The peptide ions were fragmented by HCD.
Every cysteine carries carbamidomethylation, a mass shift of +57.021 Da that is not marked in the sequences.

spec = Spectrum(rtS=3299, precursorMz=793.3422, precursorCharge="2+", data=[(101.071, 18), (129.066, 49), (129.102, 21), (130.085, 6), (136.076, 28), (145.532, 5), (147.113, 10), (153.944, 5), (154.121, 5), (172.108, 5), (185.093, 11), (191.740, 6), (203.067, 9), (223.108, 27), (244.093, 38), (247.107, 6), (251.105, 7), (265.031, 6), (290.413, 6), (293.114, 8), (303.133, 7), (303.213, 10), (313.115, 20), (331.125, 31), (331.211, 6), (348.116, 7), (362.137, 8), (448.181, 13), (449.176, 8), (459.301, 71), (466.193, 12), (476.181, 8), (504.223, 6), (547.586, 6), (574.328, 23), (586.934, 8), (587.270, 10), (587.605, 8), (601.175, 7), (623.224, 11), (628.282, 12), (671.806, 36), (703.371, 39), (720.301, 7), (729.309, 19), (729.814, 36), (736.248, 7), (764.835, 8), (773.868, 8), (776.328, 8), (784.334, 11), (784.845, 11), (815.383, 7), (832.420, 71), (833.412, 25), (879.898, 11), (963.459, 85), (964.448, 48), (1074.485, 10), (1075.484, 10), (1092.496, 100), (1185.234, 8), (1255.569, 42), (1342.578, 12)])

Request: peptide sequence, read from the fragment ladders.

From precursor m/z 793.3422 and charge 2+, the neutral mass comes to 1584.670 Da.

From a start of water plus a proton (19.018), the y ions read from the C-terminal end:
y1 147.113: +128.095 = K
y2 303.213: +156.100 = R
y(n) 459.301: +156.088 = perhaps R, or G + V (order unknown)
y(n) 574.328: +115.027 = D
y(n) 703.371: +129.043 = E
y(n) 832.420: +129.049 = E
y(n) 963.459: +131.039 = M
y(n) 1092.496: +129.037 = E
y(n) 1255.569: +163.073 = Y
End of the y ladder to MH+: 330.11 = an unassigned stretch

b series, N-terminal end first, starting from the mass of a proton (1.007):
b(n) 129.066: +128.059 = perhaps Q, or A + G (order unknown)
b(n) 244.093: +115.027 = D
b(n) 331.125: +87.032 = S
b(n) 623.224: +292.099 = perhaps E + Y (order unknown)

Result: [128.059 Da]DSYEMEED[156.088 Da]RK, incomplete where a mass is shown.

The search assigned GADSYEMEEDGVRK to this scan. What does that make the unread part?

GA weighs 128.059, for the gap of 128.059.
GV weighs 156.090, for the gap of 156.088.
Its calculated mass is 1584.673 Da, and the precursor gives 1584.670.

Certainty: firm
Peak annotations: a2 101.071 | b2 129.066 | y1-H2O 129.102 | y1-NH3 130.085 | immonium Y 136.076 | y1 147.113 | int. DS 203.067 | b3 244.093 | int. YE 293.114 | y2 303.213 | b4-H2O 313.115 | b4 331.125 | y4 459.301 | b5-H2O 476.181 | y5 574.328 | b6 623.224 | y10^2+ 628.282 | y11^2+ 671.806 | y6 703.371 | b13^2+ 720.301 | y12^2+ 729.309 | b7-H2O 736.248 | y13^2+ 764.835 | precursor-H2O^2+ 784.334 | precursor-NH3^2+ 784.845 | y7-NH3 815.383 | y7 832.420 | y8 963.459 | y9-H2O 1074.485 | y9-NH3 1075.484 | y9 1092.496 | y10 1255.569 | y11 1342.578